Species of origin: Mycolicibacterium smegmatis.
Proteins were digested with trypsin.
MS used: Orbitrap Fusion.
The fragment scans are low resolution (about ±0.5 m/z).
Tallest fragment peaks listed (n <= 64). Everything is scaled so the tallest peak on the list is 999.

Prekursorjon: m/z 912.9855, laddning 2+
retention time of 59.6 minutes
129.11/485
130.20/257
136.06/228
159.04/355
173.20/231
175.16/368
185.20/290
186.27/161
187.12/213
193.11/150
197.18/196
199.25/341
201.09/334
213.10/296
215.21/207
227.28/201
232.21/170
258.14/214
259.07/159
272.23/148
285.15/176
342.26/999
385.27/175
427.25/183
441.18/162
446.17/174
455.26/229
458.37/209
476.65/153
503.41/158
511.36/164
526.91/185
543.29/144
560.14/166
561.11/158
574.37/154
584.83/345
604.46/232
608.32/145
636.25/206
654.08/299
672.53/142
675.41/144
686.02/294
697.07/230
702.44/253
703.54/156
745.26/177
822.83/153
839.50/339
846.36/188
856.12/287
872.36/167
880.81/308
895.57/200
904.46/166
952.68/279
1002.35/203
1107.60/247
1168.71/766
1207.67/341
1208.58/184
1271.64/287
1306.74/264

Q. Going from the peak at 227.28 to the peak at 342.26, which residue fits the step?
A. Observed difference: 114.98. Matching residue: aspartate (D). Residue mass: 115.03.

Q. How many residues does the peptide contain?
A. Number of residues: 16.

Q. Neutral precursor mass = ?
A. In daltons, 1823.956, from (m/z − 1.00728) × 2.

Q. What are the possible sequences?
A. LLDIVGM[Oxidation]DIHQQVATR
Posterior probability: 0.99
Other contenders: none found

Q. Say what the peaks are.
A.
y1+ 175.16
a2+ 199.25
b2+ 227.28
b3+ 342.26
a4+ 427.25
b4+ 455.26
y5+ 574.37
y12++ 686.02
y6+ 702.44
y7+ 839.50
y8+ 952.68
y11+ 1271.64